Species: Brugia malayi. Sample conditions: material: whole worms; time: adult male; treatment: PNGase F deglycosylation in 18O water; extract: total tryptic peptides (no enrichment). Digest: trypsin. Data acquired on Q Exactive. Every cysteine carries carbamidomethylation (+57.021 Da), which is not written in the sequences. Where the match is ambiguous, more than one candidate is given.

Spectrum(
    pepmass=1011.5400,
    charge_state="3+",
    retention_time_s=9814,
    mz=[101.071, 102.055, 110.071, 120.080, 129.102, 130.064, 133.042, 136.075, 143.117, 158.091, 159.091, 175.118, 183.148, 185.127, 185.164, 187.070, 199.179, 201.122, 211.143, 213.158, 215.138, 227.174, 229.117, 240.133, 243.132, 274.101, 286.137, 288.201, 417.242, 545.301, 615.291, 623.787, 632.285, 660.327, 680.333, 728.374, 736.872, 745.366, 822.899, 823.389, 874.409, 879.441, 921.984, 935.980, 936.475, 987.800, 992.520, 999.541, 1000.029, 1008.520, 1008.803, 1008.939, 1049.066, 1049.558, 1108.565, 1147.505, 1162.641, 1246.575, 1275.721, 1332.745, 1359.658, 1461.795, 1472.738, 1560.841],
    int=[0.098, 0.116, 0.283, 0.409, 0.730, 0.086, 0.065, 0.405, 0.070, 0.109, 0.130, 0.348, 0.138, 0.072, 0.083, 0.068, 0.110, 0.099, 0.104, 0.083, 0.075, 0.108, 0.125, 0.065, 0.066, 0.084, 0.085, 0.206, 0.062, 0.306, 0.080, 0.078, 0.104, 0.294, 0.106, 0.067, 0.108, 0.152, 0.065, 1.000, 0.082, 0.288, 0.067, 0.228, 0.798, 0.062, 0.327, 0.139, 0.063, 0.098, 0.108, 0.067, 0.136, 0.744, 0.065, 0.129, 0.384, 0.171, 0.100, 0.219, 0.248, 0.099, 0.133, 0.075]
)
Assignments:
  101.071 imm(Q)
  102.055 imm(E)
  136.075 imm(Y)
  158.091 y1-NH3
  175.118 y1
  185.164 internal VI-CO
  187.070 internal AD
  199.179 internal II-CO
  201.122 internal VE-CO
  213.158 internal VI
  215.138 internal IE-CO
  227.174 internal II
  229.117 internal VE
  243.132 internal IE
  274.101 internal SAD
  286.137 internal ADV
  288.201 y2
  417.242 y3
  545.301 y4
  623.787 b12^2
  632.285 b6
  660.327 y5
  680.333 b13^2
  736.872 b14^2
  745.366 b7
  823.389 y6
  874.409 b8
  879.441 b17^2
  935.980 b18^2
  936.475 y7
  992.520 b19^2
  1049.066 b20^2
  1049.558 y8
  1147.505 b11
  1162.641 y9
  1246.575 b12
  1275.721 y10
  1332.745 y11
  1359.658 b13
  1461.795 y12
  1472.738 b14
  1560.841 y13
Peptide matches:
- SKDSDVIESADVIIVEGILILYDQELR | firm
Modifications: none
Formula: C134H222N32O47
Monoisotopic mass: 3031.5965 Da
Share of listed intensity explained: 74%
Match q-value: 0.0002
Precursor neutral mass: 3031.598 Da
Order not fixed by the main ion series: S1-V6, S9-D11